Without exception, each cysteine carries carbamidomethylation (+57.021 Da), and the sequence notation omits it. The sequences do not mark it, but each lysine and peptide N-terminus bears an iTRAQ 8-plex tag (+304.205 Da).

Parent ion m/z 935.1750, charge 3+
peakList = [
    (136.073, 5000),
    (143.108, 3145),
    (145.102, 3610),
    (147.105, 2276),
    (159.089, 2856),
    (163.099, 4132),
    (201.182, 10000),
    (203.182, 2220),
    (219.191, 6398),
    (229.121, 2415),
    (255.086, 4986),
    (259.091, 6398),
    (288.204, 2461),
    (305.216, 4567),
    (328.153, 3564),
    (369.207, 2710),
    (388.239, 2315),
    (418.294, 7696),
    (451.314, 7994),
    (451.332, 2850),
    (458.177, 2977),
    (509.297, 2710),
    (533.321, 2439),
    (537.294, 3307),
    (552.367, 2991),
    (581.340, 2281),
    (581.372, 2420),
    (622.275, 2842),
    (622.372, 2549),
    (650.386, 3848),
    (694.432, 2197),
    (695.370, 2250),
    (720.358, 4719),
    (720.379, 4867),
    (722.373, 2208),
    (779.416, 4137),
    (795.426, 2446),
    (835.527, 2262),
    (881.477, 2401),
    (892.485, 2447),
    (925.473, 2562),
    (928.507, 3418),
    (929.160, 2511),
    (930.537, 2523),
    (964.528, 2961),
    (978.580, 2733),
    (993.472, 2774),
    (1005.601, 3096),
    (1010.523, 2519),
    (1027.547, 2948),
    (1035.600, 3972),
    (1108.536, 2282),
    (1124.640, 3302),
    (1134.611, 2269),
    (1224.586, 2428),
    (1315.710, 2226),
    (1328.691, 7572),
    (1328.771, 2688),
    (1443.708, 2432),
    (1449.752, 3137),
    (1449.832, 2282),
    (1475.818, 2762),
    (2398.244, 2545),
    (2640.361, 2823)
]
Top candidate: TMLELLNQLDGFSSDDRIK
Confidence: 99%
Not ruled out: -
Mods: only the fixed ones
Formula: C108[13C]14H203N31[15N]2O39S
Theoretical neutral mass: 2802.5047 Da
Error: -0.5 ppm
Backbone bonds with an ion: 10 of 18
Observed mass: 2802.503 Da
Residues whose order the peaks leave open: N7-L9, G11-F12, S13-D15, D16-I18
Peak labels: {"451.314": "y1", "835.527": "y4", "1124.640": "y7", "1328.691": "y9", "722.373": "y10^2", "2398.244": "y18", "537.294": "b2", "650.386": "b3", "779.416": "b4", "1005.601": "b6", "1475.818": "b10", "509.297": "a2", "929.160": "parent-H2O^3"}

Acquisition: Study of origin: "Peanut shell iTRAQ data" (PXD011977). The biological material was derived from Arachis hypogaea. For digestion, trypsin was used. Acquisition was done on TripleTOF 5600.